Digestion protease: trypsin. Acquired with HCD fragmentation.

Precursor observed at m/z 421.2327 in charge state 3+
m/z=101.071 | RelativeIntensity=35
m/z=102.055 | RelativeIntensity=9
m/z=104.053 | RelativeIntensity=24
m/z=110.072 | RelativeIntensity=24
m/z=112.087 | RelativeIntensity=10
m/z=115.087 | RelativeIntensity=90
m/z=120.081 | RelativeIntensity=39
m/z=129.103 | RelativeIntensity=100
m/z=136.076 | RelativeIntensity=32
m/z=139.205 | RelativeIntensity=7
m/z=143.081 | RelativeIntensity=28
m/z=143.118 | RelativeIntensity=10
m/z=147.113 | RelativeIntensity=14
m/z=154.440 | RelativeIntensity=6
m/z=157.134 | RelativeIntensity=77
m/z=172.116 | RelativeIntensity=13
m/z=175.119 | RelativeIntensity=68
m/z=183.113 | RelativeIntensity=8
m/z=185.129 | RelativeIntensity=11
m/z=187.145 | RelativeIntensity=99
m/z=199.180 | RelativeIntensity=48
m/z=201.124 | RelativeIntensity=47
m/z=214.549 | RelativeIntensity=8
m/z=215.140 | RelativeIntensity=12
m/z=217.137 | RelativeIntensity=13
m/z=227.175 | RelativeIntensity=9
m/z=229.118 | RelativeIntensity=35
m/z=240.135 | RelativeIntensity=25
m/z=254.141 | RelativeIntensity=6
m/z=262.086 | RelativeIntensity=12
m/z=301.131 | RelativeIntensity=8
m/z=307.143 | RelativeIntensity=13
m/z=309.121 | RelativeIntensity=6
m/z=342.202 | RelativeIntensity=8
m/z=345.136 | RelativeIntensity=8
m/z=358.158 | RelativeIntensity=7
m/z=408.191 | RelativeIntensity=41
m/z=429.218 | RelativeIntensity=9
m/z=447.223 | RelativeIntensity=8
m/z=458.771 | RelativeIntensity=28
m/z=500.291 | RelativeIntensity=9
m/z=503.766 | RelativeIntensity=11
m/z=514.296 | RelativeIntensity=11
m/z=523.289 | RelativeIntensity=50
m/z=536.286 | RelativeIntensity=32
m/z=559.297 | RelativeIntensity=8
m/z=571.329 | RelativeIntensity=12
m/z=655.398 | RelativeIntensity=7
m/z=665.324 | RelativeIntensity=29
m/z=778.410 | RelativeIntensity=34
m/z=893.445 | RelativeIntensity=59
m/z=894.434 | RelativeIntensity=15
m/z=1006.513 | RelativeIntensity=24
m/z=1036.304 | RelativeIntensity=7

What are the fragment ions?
{"102.055": "Imm-E", "115.087": "a2", "129.103": "y1-H2O", "143.081": "b2", "147.113": "y1", "307.143": "y2", "342.202": "internal ILD", "358.158": "internal DLE", "408.191": "y3", "447.223": "y7++", "503.766": "y8++", "536.286": "y4", "665.324": "y5", "778.410": "y6", "893.445": "y7"}

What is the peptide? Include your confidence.
AAILDLEKTC[Carbamidomethyl]K (secure)

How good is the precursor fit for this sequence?
The theoretical m/z is 421.2322, which gives an error of +1.2 ppm.

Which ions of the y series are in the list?
y1, y2, y3, y4, y5, y6, y7 and y8.

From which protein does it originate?
Early endosome antigen 1 (EEA1, Q15075), residues 885 to 895.